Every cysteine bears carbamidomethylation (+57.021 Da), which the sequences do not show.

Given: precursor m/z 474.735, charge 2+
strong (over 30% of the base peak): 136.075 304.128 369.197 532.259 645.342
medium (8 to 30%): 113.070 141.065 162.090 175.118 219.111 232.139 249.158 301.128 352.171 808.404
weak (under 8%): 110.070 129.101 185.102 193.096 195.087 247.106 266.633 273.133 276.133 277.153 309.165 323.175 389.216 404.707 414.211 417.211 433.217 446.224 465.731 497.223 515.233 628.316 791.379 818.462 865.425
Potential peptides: {"(+26.02)-GGYLYHGR": 0.90}
Calculated mass: 947.4613 Da; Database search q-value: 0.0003; Source protein: Large ribosomal subunit protein uL18 (rplR, A5FN05); Observed mass: 947.455 Da
What each peak is: 110.07 imm(H), 113.07 a2+, 136.08 imm(Y), 141.07 b2+, 175.12 y1+, 195.09 internal HG, 232.14 y2+, 249.16 internal YL-CO, 266.63 y4++, 273.13 internal YH-CO, 276.13 a3+, 277.15 internal YL, 301.13 internal YH, 304.13 b3+, 323.18 y5++, 352.17 y3-NH3+, 369.20 y3+, 389.22 a4+, 404.71 y6++, 414.21 internal LYH, 417.21 b4+, 433.22 y7++, 465.73 prec-H2O++, 515.23 y4-NH3+, 532.26 y4+, 628.32 y5-NH3+, 645.34 y5+, 791.38 y6-NH3+, 808.40 y6+, 865.43 y7+

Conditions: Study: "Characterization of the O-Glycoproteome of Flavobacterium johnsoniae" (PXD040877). The biological material was derived from Flavobacterium johnsoniae UW101. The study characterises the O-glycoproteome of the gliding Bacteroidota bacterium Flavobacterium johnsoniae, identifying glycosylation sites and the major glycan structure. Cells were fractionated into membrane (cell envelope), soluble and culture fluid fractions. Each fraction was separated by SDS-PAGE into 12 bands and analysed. Experimental condition: strain: UW101; material: soluble fraction; extract: SDS-PAGE gel bands, trypsin digest. The peptides result from digestion with trypsin. Note that the instrument was Orbitrap Fusion Lumos.